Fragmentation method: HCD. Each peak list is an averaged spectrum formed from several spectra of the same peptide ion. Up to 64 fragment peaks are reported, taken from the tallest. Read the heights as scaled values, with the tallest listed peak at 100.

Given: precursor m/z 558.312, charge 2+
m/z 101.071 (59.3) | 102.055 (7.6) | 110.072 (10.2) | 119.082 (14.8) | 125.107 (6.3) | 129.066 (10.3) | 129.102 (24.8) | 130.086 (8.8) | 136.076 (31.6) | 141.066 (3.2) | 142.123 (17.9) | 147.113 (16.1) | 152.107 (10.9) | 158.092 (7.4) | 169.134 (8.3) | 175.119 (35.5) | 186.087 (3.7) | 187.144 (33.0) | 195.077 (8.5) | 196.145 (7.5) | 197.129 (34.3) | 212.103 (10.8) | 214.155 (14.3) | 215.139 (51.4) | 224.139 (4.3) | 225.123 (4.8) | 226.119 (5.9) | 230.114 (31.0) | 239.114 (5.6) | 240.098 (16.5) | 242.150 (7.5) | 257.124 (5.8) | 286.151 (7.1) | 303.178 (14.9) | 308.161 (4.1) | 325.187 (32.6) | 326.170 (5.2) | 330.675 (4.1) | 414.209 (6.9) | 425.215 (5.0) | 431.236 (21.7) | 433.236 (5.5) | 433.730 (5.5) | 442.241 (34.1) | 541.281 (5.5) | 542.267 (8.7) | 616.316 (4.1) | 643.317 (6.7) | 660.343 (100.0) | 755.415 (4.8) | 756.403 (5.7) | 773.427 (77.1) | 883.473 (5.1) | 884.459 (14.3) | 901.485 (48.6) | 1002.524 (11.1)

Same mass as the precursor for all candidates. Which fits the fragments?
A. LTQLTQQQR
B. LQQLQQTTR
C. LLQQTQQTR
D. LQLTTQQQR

Option A, LTQLTQQQR. Match counts for b and y ions: 9 for A, 3 for B, 2 for C and 7 for D.

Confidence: firm
What each peak is:
660.34,y5
773.43,y6
101.07,imm(Q)
215.14,b2
901.49,y7
175.12,y1
197.13,b2-18
442.24,y7-18^2
187.14,a2
325.19,b3-18
230.11,int TQ
431.24,y3
303.18,y2
884.46,y7-17
214.16,int QL-28
1002.52,y8
212.10,int TQ-18
542.27,y4-17
242.15,int QL
158.09,y1-17
286.15,y2-17
414.21,y3-17
643.32,y5-17
257.12,int QQ
756.40,y6-17
541.28,y4-18
326.17,b3-17
883.47,y7-18
755.42,y6-18
330.68,y5^2